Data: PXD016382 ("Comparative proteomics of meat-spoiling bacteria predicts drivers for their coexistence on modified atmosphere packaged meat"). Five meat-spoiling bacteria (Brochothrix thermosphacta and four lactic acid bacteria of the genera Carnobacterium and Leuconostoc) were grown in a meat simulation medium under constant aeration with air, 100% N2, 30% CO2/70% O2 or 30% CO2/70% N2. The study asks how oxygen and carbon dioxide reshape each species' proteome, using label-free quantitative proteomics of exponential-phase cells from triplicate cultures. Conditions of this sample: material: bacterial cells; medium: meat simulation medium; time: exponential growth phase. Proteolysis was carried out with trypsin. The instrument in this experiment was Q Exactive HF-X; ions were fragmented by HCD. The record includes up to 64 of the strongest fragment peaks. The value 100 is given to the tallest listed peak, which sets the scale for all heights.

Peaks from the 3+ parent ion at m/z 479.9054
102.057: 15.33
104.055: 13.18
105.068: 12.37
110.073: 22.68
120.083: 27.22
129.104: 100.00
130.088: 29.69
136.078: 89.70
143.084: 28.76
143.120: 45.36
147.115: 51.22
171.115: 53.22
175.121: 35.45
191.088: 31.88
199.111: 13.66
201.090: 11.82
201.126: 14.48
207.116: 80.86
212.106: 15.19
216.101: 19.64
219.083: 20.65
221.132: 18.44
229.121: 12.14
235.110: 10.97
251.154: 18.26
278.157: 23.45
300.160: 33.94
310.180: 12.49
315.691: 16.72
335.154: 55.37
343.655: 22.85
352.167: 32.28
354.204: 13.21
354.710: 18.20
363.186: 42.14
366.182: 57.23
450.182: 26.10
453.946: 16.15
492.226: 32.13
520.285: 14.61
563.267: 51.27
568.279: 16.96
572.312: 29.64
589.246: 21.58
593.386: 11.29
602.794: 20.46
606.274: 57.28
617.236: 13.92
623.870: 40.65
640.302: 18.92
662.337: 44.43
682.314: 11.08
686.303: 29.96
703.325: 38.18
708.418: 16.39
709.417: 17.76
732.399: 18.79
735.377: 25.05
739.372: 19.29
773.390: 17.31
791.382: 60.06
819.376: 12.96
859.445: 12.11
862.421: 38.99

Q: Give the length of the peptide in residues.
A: A total of 12 residues.

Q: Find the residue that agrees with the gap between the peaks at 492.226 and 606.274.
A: Here the gap is 114.048, a match for asparagine (N) with its residue mass of 114.043.

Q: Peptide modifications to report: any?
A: No modifications to list.

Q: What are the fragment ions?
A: {"175.12": "y1 +R", "363.19": "y3 +GM", "492.23": "y4 +E", "606.27": "y5 +N", "703.33": "y6 +P", "352.17": "y6++", "216.10": "b2 +SQ", "572.31": "b5 +KID", "735.38": "b6 +Y", "589.25": "y5-NH3", "686.30": "y6-NH3", "343.66": "y6-NH3++", "520.29": "int. KIDY", "102.06": "Imm-E", "104.06": "Imm-M", "136.08": "Imm-Y"}

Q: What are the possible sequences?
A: SQKIDYPNEGMR, probability 99%

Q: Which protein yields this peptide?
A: NodB homology domain-containing protein (CKN69_08305, A0A5F0MEI6, Carnobacterium divergens), residues 28 to 39 (not unique: other genes encoding it, 1).

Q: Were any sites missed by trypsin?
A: The sequence shows 1: after K3.

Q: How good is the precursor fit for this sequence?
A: The expected m/z is 479.8979, making the error +15.7 ppm.